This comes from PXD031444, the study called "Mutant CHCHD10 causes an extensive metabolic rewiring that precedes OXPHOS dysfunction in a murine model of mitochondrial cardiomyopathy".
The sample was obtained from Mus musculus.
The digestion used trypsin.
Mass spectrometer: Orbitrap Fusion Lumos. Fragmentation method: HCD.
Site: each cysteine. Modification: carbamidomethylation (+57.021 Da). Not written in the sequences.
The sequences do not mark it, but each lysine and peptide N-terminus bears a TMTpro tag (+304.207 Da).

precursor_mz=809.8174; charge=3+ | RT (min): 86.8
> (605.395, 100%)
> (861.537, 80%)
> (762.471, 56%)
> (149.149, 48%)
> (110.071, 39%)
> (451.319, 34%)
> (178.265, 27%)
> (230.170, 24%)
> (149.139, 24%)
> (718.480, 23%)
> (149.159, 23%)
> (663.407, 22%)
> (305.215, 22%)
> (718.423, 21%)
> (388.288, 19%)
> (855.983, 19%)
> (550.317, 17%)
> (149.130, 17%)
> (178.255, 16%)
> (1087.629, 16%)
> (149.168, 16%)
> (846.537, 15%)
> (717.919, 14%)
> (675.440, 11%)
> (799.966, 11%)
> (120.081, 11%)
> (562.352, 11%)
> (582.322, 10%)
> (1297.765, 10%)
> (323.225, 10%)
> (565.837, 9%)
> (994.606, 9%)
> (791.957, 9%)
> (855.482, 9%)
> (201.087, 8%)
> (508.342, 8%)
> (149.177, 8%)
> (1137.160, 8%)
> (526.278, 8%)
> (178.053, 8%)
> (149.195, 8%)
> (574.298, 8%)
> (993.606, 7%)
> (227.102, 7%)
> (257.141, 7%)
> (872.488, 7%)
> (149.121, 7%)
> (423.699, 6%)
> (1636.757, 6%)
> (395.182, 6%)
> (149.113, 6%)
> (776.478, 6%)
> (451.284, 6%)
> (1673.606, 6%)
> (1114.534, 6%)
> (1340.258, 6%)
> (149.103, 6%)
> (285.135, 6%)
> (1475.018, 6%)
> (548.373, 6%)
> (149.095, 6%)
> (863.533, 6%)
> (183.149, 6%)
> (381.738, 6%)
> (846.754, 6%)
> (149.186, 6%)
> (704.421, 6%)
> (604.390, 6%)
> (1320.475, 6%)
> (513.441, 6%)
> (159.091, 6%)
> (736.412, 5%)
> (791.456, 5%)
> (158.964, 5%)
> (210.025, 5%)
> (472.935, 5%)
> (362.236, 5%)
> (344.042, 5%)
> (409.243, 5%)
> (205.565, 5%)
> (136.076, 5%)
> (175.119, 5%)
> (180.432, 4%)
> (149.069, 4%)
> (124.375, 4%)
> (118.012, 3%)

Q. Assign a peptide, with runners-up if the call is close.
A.
#1 GTSIVVPEPLHFQLPGK 0.99

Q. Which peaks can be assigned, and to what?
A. immonium H (110.07) | immonium F (120.08) | internal PE (227.10) | internal HF-CO (257.14) | internal HF (285.14) | cleaved tag (305.22) | b1 (362.24) | y1 (451.32) | y2 (508.34) | internal LHFQ (526.28) | b3 (550.32) | y7²⁺ (565.84) | internal PEPLH (574.30) | y3 (605.40) | b4 (663.41) | b11²⁺ (717.92) | b11²⁺+i (718.42) | y4 (718.48) | internal PLHFQL (736.41) | b5 (762.47) | b12²⁺ (791.46) | b12²⁺+i (791.96) | y5 (846.54) | b13²⁺ (855.48) | b6 (861.54) | y6 (993.61) | y6+i (994.61) | b8 (1087.63) | b10 (1297.77)

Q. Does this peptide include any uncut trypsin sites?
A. No missed cleavages.